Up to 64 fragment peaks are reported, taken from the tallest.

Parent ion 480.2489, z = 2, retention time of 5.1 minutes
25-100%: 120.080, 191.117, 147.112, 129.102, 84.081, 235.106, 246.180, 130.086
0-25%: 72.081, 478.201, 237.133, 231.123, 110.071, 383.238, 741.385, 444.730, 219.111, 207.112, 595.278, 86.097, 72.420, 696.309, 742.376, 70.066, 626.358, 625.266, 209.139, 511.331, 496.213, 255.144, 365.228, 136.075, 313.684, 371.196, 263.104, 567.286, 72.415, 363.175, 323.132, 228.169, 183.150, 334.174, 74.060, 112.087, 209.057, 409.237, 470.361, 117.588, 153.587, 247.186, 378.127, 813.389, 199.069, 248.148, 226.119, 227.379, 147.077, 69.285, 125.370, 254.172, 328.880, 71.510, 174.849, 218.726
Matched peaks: 147.112 y1 +K, 246.180 y2 +V, 383.238 y3 +H, 511.331 y4 +K, 626.358 y5 +D, 313.684 y5 2+, 741.385 y6 +D, 371.196 y6 2+, 444.730 y7 2+ +F, 219.111 b2 +AF, 813.389 b7, 129.102 y1-H2O, 130.086 y1-NH3, 228.169 y2-H2O, 365.228 y3-H2O, 696.309 b6-H2O, 191.117 a2, 209.139 internal HV-CO, 237.133 internal HV, 378.127 internal FDD, 496.213 internal DDKH, 72.081 Imm-V, 84.081 Imm-K-NH3, 110.071 Imm-H, 120.080 Imm-F
Possible peptides: {"AFDDKHVK": 0.99}
Modified residues: none | Elemental formula: C43H66N12O13 | Calculated monoisotopic mass: 958.4872 Da | Cleavages seen: 7 of 7 | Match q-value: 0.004 | Protein match: Uncharacterized protein (NITMOv2_0568, A0A0K2G824) | Location: 68-75 | Taxon: Nitrospira moscoviensis | Measured neutral mass: 958.483 Da

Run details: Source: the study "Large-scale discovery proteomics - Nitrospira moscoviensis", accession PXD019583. Sample species: Nitrospira moscoviensis. Experimental condition: run type: fraction series; strain: M-1; genome: NZ_CP011801.1; material: cells; medium: NOB mineral salts medium with nitrite; setting: membrane bioreactor, steady state; extract: soluble protein fraction, high pH reversed-phase fractionated; fraction: high pH fraction 2. The peptides result from digestion with trypsin. Instrument of acquisition: Q Exactive.